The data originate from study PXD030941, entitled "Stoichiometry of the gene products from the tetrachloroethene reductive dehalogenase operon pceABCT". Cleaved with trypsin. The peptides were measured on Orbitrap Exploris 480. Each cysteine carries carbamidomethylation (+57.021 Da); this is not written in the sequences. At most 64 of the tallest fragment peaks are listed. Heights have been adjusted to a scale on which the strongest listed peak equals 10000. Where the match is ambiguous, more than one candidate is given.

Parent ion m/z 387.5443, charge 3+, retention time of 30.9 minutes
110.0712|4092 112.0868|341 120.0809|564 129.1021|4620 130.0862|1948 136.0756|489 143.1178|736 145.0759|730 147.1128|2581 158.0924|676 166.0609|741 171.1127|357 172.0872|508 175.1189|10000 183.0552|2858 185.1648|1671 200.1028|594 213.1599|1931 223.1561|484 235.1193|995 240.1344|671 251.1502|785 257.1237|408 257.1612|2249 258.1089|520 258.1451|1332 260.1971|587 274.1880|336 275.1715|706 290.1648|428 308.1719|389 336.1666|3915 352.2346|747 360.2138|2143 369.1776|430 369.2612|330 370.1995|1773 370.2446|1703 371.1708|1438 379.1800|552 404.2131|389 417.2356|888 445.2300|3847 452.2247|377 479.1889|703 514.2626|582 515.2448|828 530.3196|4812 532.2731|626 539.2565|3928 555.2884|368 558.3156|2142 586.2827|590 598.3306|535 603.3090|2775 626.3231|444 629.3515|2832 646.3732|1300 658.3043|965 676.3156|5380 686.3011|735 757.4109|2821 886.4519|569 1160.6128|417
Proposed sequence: HIHGLAQEQK
Posterior probability: 99%
Calculated monoisotopic mass: 1159.6098 Da
Precursor error: +1.1 ppm
Termini: one end was not made by the enzyme
What each peak is: y1 (147.11) | y2 (275.17) | y3 (404.21) | y4 (532.27) | y5 (603.31) | b2 (251.15) | b4 (445.23) | b5 (558.32) | b6 (629.35) | b7 (757.41) | b8 (886.45) | y1-H2O (129.10) | y1-NH3 (130.09) | y2-H2O (257.16) | y2-NH3 (258.15) | y4-H2O (514.26) | y4-NH3 (515.24) | y5-NH3 (586.28) | b3-H2O (370.20) | a2 (223.16) | a3 (360.21) | a4 (417.24) | a5 (530.32) | precursor (1160.61) | internal-IHG (308.17) | imm. H (110.07)